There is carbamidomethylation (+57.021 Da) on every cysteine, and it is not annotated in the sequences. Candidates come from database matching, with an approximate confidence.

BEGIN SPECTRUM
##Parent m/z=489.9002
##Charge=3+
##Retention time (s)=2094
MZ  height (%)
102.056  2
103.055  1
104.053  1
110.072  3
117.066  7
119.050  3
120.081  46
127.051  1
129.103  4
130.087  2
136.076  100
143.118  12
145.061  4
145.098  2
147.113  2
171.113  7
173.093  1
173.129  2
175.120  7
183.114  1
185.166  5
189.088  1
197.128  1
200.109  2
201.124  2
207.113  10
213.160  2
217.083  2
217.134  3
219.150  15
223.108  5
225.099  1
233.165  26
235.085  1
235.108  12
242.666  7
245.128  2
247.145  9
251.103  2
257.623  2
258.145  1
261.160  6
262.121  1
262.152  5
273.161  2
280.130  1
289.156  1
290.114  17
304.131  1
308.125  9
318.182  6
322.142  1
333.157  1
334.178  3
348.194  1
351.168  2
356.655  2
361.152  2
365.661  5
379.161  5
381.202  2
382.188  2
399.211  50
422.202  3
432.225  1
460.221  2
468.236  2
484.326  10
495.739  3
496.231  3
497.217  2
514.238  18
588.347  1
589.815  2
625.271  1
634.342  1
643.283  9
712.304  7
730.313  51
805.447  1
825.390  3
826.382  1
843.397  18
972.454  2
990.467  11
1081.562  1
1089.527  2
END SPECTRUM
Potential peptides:
- GSYAVFISEN[Deamidated]HSR (prob. 0.99)
Elemental formula: C64H94N18O22
Calculated monoisotopic mass: 1466.6790 Da
Mass error: -0.2 ppm
Matched intensity: 89%
Backbone bonds with an ion: 11 of 12
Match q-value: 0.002
Protein match: HMG box domain-containing protein (FUG_LOCUS257677, A0A4E9DUW8)
Taxon: Gibberella zeae
Measured neutral mass: 1466.679 Da
Order taken from the database: G1-S2
Assignments: y1 175.120, y2 262.152, y3 399.211, y3++ 200.109, y4 514.238, y4++ 257.623, y5 643.283, y5++ 322.142, y6 730.313, y6++ 365.661, y7 843.397, y7++ 422.202, y8 990.467, y8++ 495.739, y9 1089.527, b2 145.061, b3 308.125, b4 379.161, y2-NH3 245.128, y3-H2O 381.202, y3-NH3 382.188, y4-H2O 496.231, y4-NH3 497.217, y5-H2O 625.271, y6-H2O 712.304, y6-H2O++ 356.655, y7-H2O 825.390, y8-H2O 972.454, b2-H2O 127.051, b3-H2O 290.114, b4-H2O 361.152, b5-H2O 460.221, a2 117.066, a3 280.130, a4 351.168, internal AV-CO 143.118, internal AV 171.113, internal IS-CO 173.129, internal IS-H2O 183.114, internal SE-CO 189.088, internal IS 201.124, internal YA-CO 207.113, internal SE 217.083, internal VF-CO 219.150, internal SY-CO 223.108, internal HS 225.099, internal FI-CO 233.165, internal YA 235.108, internal VF 247.145, internal SY 251.103, internal FI 261.160, internal AVF 318.182, internal YAV 334.178, internal FIS 348.194, imm. E 102.056, imm. H 110.072, imm. F 120.081, imm. Y 136.076

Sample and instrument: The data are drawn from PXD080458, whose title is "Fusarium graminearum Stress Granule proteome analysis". Biological source: Fusarium graminearum. Experimental condition: extract: stress granule-enriched fraction. The sample was digested using trypsin. The experiment used Q Exactive as its mass spectrometer.